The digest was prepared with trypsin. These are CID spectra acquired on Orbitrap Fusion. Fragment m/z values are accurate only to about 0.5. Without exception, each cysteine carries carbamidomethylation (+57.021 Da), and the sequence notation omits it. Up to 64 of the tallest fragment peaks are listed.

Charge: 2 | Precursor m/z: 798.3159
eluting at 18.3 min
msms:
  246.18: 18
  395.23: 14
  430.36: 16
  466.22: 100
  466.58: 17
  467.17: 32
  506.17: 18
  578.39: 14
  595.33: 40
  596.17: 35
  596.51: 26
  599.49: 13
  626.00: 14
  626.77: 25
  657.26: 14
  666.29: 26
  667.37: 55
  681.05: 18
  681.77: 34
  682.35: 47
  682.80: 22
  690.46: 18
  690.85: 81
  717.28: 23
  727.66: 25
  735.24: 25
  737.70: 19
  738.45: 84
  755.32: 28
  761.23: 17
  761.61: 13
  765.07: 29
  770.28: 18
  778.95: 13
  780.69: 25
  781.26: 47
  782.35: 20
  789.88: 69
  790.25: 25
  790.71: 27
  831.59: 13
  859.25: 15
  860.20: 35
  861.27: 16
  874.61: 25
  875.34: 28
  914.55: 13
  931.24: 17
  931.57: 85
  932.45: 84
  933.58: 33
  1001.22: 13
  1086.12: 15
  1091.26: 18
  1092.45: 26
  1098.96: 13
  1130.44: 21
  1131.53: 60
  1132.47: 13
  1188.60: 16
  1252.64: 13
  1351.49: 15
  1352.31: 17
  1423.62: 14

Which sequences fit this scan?
  SEQCCGHAAEGYAR (confidence 0.99)

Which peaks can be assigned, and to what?
246.18 y2, 466.22 y4, 595.33 y5, 666.29 y6, 874.61 y8, 931.57 y9, 1091.26 y10, 690.46 y12 2+, 859.25 b7, 430.36 b7 2+, 1001.22 b9, 1130.44 b10, 578.39 y5-NH3, 914.55 y9-NH3

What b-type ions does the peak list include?
b7, b9 and b10.

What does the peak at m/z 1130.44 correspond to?
At m/z 1130.44: b10, corresponding to the first 10 residues (SEQCCGHAAE), charge 1+.

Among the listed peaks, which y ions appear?
y2, y4, y5, y6, y8, y9, y10 and y12.